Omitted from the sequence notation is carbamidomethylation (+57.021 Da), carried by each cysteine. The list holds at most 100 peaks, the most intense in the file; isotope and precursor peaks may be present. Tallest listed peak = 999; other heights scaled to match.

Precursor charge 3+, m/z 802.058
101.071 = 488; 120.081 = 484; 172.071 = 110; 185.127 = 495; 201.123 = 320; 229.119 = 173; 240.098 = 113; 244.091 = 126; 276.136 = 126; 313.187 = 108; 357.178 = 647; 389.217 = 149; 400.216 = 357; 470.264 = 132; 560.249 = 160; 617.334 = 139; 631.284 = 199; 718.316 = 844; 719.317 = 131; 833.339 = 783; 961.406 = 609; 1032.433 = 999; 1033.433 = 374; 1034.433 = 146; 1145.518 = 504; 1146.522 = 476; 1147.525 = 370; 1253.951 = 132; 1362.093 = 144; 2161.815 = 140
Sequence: VEQLFQVMNGILAQDSACSQR(+10)
Estimated confidence: near certain
Calculated mass: 2403.1550 Da | Bond coverage: 14 of 20 | Organism: Homo sapiens | Residues whose order the peaks leave open: V1-E2, Q6-I11
Fragment ions: 1032.433 (y9), 718.316 (y6), 833.339 (y7), 357.178 (b3), 961.406 (y8), 1145.518 (y10), 185.127 (y1), 101.071 (immonium Q), 120.081 (immonium F), 1146.522 (y10 M+1), 1033.433 (y9 M+1), 1147.525 (y10 M+2), 400.216 (y3), 201.123 (a2), 631.284 (y5), 229.119 (b2), 560.249 (y4), 389.217 (QLF internal), 1034.433 (y9 M+2), 617.334 (b5), 470.264 (b4), 719.317 (y6 M+1), 244.091 (QD internal), 276.136 (FQ internal), 172.071 (NG internal), 313.187 (y2)

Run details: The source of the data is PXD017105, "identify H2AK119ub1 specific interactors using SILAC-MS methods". The sample material stems from Homo sapiens. The sample: strain: HEK293T; material: nuclear extract pull-down; extract: mononucleosome pull-down, in-gel digest; bait: H2AK119ub1 mononucleosome and unmodified H2A mononucleosome mixed. The protein sample was treated with trypsin for digestion. Fragment spectra were generated by HCD and measured on Q Exactive.